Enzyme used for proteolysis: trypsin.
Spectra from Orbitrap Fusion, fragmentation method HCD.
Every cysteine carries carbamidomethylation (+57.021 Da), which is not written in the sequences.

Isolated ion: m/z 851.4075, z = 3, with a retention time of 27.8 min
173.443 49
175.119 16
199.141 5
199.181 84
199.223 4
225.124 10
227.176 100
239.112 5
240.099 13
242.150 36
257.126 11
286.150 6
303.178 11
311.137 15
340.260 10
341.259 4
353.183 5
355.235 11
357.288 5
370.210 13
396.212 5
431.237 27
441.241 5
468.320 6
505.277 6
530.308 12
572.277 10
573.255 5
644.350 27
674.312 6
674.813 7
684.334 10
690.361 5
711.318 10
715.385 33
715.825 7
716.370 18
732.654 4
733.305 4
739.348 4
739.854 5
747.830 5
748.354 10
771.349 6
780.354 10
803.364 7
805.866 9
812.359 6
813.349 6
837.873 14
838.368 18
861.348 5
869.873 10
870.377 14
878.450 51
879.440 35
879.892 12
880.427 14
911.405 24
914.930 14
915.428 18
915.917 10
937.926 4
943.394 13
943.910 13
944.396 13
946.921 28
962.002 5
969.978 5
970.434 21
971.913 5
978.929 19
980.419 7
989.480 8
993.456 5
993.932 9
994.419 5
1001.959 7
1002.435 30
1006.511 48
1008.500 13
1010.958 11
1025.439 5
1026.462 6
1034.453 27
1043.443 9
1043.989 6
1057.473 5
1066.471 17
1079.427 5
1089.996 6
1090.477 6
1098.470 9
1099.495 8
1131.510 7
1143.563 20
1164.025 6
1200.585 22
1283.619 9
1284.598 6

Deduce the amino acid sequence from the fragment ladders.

From precursor m/z 851.4075 and charge 3+, the neutral mass comes to 2551.201 Da.

y series from the C-terminal end, starting value H2O + H+ (19.018):
y1 175.119: +156.101 = R
y2 303.178: +128.059 = Q
y3 431.237: +128.059 = Q
y4 530.308: +99.071 = V
y5 644.350: +114.042 = N
y6 715.385: +71.035 = A
y7 878.450: +163.065 = Y
y8 1006.511: +128.061 = Q
y9 1143.563: +137.052 = H
y10 1200.585: +57.022 = G
Spacing between the final y ion and MH+: 1351.62 = an unread stretch

b ions in order from the N-terminus, measured from a proton (1.007):
b2 227.176: +226.169 = maybe L/I + L/I
b3 340.260: +113.084 = L/I
b4 468.320: +128.060 = Q

Between the cleavages of b 468.320 and y 1200.585, by the precursor mass: 884.31 = an unread stretch

From these steps alone: [gap 226.169]LQ[gap 884.31]GHQYANVQQR. Leu and Ile weigh the same, so both are written L.

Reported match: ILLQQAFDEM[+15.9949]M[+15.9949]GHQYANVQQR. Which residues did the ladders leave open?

226.169 = IL (calculated 226.168)
884.31 = QAFDEM[+15.9949]M[+15.9949] (calculated 884.304)
Calculated mass 2551.195 Da; observed 2551.201 Da.

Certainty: almost certain
Peaks accounted for: 175.119 y1+; 199.181 a2+; 227.176 b2+; 242.150 internal LQ; 257.126 internal QQ; 286.150 y2-NH3+; 303.178 y2+; 340.260 b3+; 355.235 internal LLQ; 370.210 internal LQQ; 431.237 y3+; 468.320 b4+; 530.308 y4+; 572.277 y9++; 644.350 y5+; 674.312 y11++; 674.813 y11++ M+1; 715.385 y6+; 747.830 y12++; 780.354 y13-CH4SO++; 803.364 y13-H2O++; 812.359 y13++; 837.873 b14++; 838.368 b14++ M+1; 861.348 y14-NH3++; 869.873 y14++; 870.377 y14++ M+1; 878.450 y7+; 911.405 y15-CH4SO++; 943.394 y15++; 946.921 y16-CH4SO++; 978.929 y16++; 989.480 y8-NH3+; 1006.511 y8+; 1034.453 y17-NH3++; 1098.470 y18-NH3++; 1143.563 y9+; 1200.585 y10+; 1283.619 y11-CH4SO+